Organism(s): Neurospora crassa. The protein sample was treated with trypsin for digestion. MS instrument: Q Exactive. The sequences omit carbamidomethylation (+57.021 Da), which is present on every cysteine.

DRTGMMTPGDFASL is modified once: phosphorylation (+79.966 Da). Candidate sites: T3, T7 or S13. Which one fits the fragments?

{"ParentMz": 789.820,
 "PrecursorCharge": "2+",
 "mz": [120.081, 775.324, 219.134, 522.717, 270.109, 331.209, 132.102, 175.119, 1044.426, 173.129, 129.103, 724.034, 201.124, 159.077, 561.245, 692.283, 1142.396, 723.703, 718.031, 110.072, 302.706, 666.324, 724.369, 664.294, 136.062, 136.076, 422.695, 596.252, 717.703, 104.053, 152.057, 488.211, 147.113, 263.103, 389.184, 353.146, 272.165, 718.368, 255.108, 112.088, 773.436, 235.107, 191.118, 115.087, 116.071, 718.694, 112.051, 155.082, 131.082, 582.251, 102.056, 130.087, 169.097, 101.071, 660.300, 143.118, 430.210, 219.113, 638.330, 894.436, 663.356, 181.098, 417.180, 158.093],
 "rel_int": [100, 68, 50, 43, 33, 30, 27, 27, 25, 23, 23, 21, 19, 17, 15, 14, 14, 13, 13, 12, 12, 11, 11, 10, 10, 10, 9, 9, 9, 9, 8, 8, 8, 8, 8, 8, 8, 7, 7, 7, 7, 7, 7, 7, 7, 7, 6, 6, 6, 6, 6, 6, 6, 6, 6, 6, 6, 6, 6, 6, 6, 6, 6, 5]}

The fragment evidence, b4 at 430.210, b5 at 561.245 and b6 at 692.283, agrees with T7 but not with T3. The assignment to T7 agrees with y2 at 219.134 and b10 at 1142.396, while the assignment to S13 does not. The site is T7, and the peptide is written DRTGMMT(ph)PGDFASL.

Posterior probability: 99%
Peak annotations: 104.05 = imm M | 112.09 = imm R-NH3 | 120.08 = imm F | 131.08 = TG-CO internal | 132.10 = y1 | 155.08 = PG internal | 159.08 = TG internal | 191.12 = FA-CO internal | 201.12 = y2-H2O | 219.11 = FA internal | 219.13 = y2 | 235.11 = DF-CO internal | 255.11 = b2-NH3 | 263.10 = DF internal | 270.11 = PGD internal | 272.17 = y3-H2O | 417.18 = PGDF internal | 430.21 = b4 | 488.21 = PGDFA internal | 522.72 = b10-H3PO4++ | 561.25 = b5 | 596.25 = b11-H3PO4++ | 664.29 = a6 | 692.28 = b6 | 775.32 = b7-H3PO4 | 1044.43 = b10-H3PO4 | 1142.40 = b10